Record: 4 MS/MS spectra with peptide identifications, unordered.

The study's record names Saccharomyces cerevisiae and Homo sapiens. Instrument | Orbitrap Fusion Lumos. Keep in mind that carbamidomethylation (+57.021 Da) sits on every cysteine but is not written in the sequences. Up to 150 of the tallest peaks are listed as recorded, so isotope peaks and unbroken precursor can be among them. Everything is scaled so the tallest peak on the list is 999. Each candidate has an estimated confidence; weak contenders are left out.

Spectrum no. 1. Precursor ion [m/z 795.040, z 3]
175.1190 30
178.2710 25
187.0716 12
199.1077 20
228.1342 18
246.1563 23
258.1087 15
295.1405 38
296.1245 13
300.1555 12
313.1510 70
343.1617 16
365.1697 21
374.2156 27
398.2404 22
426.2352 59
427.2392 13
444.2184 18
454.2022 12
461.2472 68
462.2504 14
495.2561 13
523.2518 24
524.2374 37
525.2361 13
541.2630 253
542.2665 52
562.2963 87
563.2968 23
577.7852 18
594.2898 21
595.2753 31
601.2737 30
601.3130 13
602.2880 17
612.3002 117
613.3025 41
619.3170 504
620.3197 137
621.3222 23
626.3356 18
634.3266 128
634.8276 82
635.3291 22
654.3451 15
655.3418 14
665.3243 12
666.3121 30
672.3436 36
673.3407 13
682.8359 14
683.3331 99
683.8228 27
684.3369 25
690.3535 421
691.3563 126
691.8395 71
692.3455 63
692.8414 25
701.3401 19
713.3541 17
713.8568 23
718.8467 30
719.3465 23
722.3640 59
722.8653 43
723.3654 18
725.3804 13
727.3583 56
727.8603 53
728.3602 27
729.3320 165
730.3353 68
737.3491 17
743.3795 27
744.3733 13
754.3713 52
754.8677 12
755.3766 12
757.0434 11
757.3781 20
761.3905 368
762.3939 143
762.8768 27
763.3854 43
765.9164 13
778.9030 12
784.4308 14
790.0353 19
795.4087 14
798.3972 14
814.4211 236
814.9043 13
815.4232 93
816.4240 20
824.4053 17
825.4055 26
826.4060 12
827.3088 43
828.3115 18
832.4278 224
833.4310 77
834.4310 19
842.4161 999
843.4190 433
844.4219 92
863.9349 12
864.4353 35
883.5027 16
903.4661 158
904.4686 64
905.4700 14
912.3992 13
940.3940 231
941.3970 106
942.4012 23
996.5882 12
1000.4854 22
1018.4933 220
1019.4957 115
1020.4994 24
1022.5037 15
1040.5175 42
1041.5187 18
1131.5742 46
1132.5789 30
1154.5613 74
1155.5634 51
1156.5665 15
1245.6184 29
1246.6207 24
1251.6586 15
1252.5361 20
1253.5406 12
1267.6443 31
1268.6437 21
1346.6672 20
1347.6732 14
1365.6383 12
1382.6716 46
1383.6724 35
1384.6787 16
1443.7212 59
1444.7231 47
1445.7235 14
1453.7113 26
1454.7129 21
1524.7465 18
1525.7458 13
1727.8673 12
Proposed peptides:
#1 [Acetyl]-S[Phospho]REGFQIPTNLDAAAAGTSQAR (0.99)
Elemental formula: C96H156N31O38P
Explained intensity: 90%
Residues whose order the peaks leave open: E3-Q6
Fragment annotation: b7-H3PO4 (842.4161) | y6 (619.3170) | b7-H3PO4+i (843.4190) | y7 (690.3535) | y8 (761.3905) | int PTNLD (541.2630) | y9-H2O (814.4211) | b7 (940.3940) | y9 (832.4278) | y11 (1018.4933) | b6-H3PO4 (729.3320) | y10 (903.4661) | y8+i (762.3939) | y6+i (620.3197) | b11-H3PO4^2 (634.3266) | y7+i (691.3563) | int PTNLDA (612.3002) | y11+i (1019.4957) | b7+i (941.3970) | y9-H2O+i (815.4232) | b7-H3PO4+2i (844.4219) | y5 (562.2963) | b11-H3PO4^2+i (634.8276) | y9+i (833.4310) | b10-H3PO4 (1154.5613) | b12-H3PO4^2 (691.8395) | int PTN (313.1510) | b6-H3PO4+i (730.3353) | y4 (461.2472) | y10+i (904.4686) | b12-H3PO4^2+i (692.3455) | y15^2 (722.3640) | y15 (1443.7212) | int IPTN (426.2352) | b13-H3PO4^2 (727.3583) | b13-H3PO4^2+i (727.8603) | int PTNLD+i (542.2665) | b10-H3PO4+i (1155.5634) | y15+i (1444.7231) | y12 (1131.5742) | b12-H3PO4 (1382.6716) | y15^2+i (722.8653) | b6 (827.3088) | b14-H3PO4^2+i (763.3854) | b9-H3PO4 (1040.5175) | int PTNLDA+i (613.3025) | int PTN-H2O (295.1405) | y7-H2O (672.3436) | b12-H3PO4+i (1383.6724) | b11-H3PO4 (1267.6443) | y12+i (1132.5789) | y1 (175.1190) | b5-H3PO4 (601.2737) | y13 (1245.6184) | y8-H2O (743.3795) | y3 (374.2156) | b14-H3PO4^2 (762.8768) | b13-H3PO4^2+2i (728.3602) | b13-H3PO4 (1453.7113) | b12-H3PO4^2+2i (692.8414) | y11+2i (1020.4994) | y13+i (1246.6207) | y5+i (563.2968) | y6+2i (621.3222) | b7+2i (942.4012) | y2 (246.1563) | y15-NH3^2 (713.8568) | y11-H2O (1000.4854) | b11-H3PO4^2+2i (635.3291) | b13-H3PO4+i (1454.7129) | b11-H3PO4+i (1268.6437) | b6-H3PO4^2 (365.1697) | b10 (1252.5361) | y9-H2O+2i (816.4240) | y14 (1346.6672) | int PT (199.1077) | y9+2i (834.4310) | y15^2+2i (723.3654) | b14-H3PO4 (1524.7465) | int NL (228.1342) | b9-H3PO4+i (1041.5187) | b6+i (828.3115) | y4-NH3 (444.2184) | b10-H3PO4^2 (577.7852) | y6-NH3 (602.2880) | y15-H2O^2 (713.3541) | b12-H3PO4+2i (1384.6787) | int NLD (343.1617) | b10-H3PO4+2i (1156.5665) | int DAA (258.1087) | b15-H3PO4^2 (798.3972) | y14+i (1347.6732) | y4+i (462.2504) | y15+2i (1445.7235) | y10+2i (905.4700) | a7 (912.3992) | b14-H3PO4+i (1525.7458) | int IPTN+i (427.2392) | y21^3 (725.3804) | y8-H2O+i (744.3733) | y20^3 (673.3407) | b10+i (1253.5406) | int EG (187.0716) | b4-H3PO4 (454.2022) | y14-NH3^2 (665.3243) | int LDA (300.1555) | y16^2 (778.9030)

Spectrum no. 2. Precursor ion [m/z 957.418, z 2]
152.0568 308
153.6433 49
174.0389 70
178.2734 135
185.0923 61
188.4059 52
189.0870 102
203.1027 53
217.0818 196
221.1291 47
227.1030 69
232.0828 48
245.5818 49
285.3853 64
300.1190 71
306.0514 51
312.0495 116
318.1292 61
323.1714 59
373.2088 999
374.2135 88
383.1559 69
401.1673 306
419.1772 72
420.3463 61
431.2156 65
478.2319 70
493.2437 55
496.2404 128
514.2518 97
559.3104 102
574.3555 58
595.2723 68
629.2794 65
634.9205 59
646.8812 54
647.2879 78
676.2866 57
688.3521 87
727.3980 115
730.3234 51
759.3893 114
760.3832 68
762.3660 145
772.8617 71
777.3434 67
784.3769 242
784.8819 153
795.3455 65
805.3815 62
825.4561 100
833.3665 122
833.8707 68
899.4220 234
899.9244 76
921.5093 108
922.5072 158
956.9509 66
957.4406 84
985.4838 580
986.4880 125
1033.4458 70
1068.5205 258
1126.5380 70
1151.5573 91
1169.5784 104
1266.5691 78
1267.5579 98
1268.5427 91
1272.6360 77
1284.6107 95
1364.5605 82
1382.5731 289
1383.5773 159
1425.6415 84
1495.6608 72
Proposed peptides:
#1 SETTLDTT[Phospho]PEAESVPEK (0.98)
Elemental formula: C76H125N18O37P
Explained intensity: 51%
Residues whose order the peaks leave open: S1-E2, T7-T8, P9-E10, S13-V14, P15-K17
Fragment annotation: y3 (373.2088) | y9 (985.4838) | b4-H2O (401.1673) | y12 (1382.5731) | y10-H3PO4 (1068.5205) | b2 (217.0818) | y12+i (1383.5773) | y9+i (986.4880) | y7 (759.3893) | y11-H3PO4 (1169.5784) | y5 (559.3104) | a2 (189.0870) | b5-H2O (514.2518) | y3+i (374.2135) | y6 (688.3521) | y12-H2O (1364.5605) | b6 (647.2879) | b4 (419.1772) | y13 (1495.6608) | b3-H2O (300.1190) | int PE (227.1030) | y7+i (760.3832) | int TTLD (431.2156) | b6-H2O (629.2794) | b3 (318.1292) | int TT-H2O (185.0923) | y9^2 (493.2437) | int TT (203.1027) | b7-H2O (730.3234)

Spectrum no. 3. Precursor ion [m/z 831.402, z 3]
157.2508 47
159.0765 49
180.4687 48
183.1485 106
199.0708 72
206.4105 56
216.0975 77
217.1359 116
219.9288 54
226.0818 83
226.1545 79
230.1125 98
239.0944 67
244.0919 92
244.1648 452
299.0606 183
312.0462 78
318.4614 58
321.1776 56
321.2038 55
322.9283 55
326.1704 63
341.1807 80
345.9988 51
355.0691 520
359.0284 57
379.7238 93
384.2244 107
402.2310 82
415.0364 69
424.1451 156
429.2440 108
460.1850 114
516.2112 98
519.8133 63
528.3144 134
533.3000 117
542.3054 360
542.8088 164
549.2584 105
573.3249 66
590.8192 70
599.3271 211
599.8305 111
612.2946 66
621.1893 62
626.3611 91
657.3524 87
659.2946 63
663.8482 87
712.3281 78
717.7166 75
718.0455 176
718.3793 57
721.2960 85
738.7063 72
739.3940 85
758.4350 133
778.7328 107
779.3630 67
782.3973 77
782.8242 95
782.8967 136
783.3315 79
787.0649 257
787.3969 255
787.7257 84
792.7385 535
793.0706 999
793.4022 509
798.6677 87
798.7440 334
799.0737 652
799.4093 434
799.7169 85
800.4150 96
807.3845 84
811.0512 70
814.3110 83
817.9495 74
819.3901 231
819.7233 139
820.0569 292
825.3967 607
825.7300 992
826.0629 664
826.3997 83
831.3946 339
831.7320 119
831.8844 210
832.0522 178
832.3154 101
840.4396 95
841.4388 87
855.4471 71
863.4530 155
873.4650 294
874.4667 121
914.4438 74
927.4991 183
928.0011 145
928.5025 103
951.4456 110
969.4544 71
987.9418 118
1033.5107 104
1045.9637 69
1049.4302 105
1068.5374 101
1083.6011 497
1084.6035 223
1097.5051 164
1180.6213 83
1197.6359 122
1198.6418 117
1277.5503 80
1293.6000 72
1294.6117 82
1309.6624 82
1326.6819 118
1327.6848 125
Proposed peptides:
#1 ENS[Phospho]EVKQTAVENPIDKLDGTPK (0.99)
Elemental formula: C102H171N28O42P
Explained intensity: 51%
Residues whose order the peaks leave open: E1-N2, S3-V5, Q7-V10, P13-I14, K16-D18, G19-T20, P21-K22
Fragment annotation: prec-H2O^3+i (825.7300) | prec-H2O^3+2i (826.0629) | prec-H3PO4^3+i (799.0737) | prec-H2O^3 (825.3967) | y10 (1083.6011) | y2 (244.1648) | prec-H3PO4^3+2i (799.4093) | y10^2 (542.3054) | prec^3 (831.3946) | prec-H3PO4^3 (798.7440) | y8 (873.4650) | y10+i (1084.6035) | y11^2 (599.3271) | y17^2 (927.4991) | prec^3+2i (832.0522) | y10^2+i (542.8088) | y16^2 (863.4530) | y17^2+i (928.0011) | y7 (758.4350) | y12+i (1327.6848) | y11 (1197.6359) | y8+i (874.4667) | prec^3+i (831.7320) | y12 (1326.6819) | y10-H2O^2 (533.3000) | y11+i (1198.6418) | y11^2+i (599.8305) | int KQTA (429.2440) | y4-H2O (384.2244) | b9-H2O (1049.4302) | y17^2+2i (928.5025) | b10-H3PO4 (1068.5374) | y7^2 (379.7238) | b2 (244.0919) | y12^2 (663.8482) | y11-NH3 (1180.6213) | prec-H2O^3+3i (826.3997) | b2-H2O (226.0818) | y4 (402.2310) | y12-NH3 (1309.6624) | b11-H2O (1277.5503) | y2-H2O (226.1545) | a2 (216.0975) | b9-H3PO4 (969.4544) | y8-H2O (855.4471) | y11-NH3^2 (590.8192) | int PID (326.1704) | b5-H2O (621.1893)

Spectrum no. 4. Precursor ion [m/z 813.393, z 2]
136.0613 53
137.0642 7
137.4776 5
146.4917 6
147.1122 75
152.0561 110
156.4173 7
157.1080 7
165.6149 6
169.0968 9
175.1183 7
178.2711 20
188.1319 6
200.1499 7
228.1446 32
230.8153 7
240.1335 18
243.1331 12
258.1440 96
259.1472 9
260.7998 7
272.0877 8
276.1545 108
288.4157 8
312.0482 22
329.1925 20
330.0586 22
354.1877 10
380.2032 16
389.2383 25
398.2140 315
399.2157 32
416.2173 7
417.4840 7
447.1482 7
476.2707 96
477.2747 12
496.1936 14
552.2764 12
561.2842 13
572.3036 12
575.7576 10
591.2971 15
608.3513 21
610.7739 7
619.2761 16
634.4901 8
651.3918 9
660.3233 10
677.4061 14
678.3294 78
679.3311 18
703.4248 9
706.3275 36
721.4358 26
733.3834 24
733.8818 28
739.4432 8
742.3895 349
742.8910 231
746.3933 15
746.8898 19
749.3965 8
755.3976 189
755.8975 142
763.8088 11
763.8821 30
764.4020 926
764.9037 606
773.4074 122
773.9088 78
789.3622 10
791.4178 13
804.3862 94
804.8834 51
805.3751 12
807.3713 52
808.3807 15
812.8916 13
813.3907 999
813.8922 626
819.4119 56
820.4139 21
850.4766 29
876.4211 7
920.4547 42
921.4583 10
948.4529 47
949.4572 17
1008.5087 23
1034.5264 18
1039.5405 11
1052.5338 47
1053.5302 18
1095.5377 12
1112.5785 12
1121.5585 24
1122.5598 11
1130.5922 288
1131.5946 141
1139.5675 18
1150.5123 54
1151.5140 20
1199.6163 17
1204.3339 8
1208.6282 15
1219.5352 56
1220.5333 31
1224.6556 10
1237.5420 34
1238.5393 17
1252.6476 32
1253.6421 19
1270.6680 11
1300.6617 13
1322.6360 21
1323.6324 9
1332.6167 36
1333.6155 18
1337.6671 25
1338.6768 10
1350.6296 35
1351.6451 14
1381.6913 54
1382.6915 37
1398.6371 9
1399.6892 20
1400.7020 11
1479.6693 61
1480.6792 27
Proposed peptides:
#1 RATS[Phospho]PLLESDSIEK (0.99)
Elemental formula: C65H113N18O28P
Explained intensity: 75%
Residues whose order the peaks leave open: R1-A2, P5-L6
Fragment annotation: prec^2 (813.3907) | prec-H3PO4^2 (764.4020) | prec^2+i (813.8922) | prec-H3PO4^2+i (764.9037) | b4-H3PO4 (398.2140) | y10 (1130.5922) | y10+i (1131.5946) | y2 (276.1545) | y4 (476.2707) | y2-H2O (258.1440) | prec-H2O^2 (804.3862) | y6 (678.3294) | y1 (147.1122) | b13 (1479.6693) | b11-H2O (1219.5352) | b7 (819.4119) | b10 (1150.5123) | b13-H3PO4 (1381.6913) | y7 (807.3713) | prec-H2O^2+i (804.8834) | b8 (948.4529) | b10-H3PO4 (1052.5338) | y8 (920.4547) | b13-H3PO4+i (1382.6915) | b12-H2O (1332.6167) | b6 (706.3275) | b12 (1350.6296) | b11 (1237.5420) | b2 (228.1446) | b12-H3PO4 (1252.6476) | b4-H3PO4+i (399.2157) | b11-H2O+i (1220.5333) | b8-H3PO4 (850.4766) | b13+i (1480.6792) | b7-H3PO4 (721.4358) | y3 (389.2383) | a12 (1322.6360) | b6-H3PO4 (608.3513) | b7+i (820.4139) | b10+i (1151.5140) | b3 (329.1925) | b12-H3PO4+i (1253.6421) | b12-H2O+i (1333.6155) | y6+i (679.3311) | b10-H3PO4+i (1053.5302) | b11-H3PO4 (1139.5675) | y11-H3PO4 (1199.6163) | b8+i (949.4572) | b11+i (1238.5393) | b11^2 (619.2761) | y5 (591.2971) | y7+i (808.3807) | b4 (496.1936) | b12+i (1351.6451) | y12-H3PO4 (1300.6617) | a7 (791.4178) | y10-H2O (1112.5785) | int LE (243.1331) | y4+i (477.2747) | prec-H2O^2+2i (805.3751) | b10^2 (575.7576) | y8+i (921.4583) | y7-H2O (789.3622) | y6-H2O (660.3233) | y12 (1398.6371) | y2-H2O+i (259.1472) | a12+i (1323.6324) | a2 (200.1499)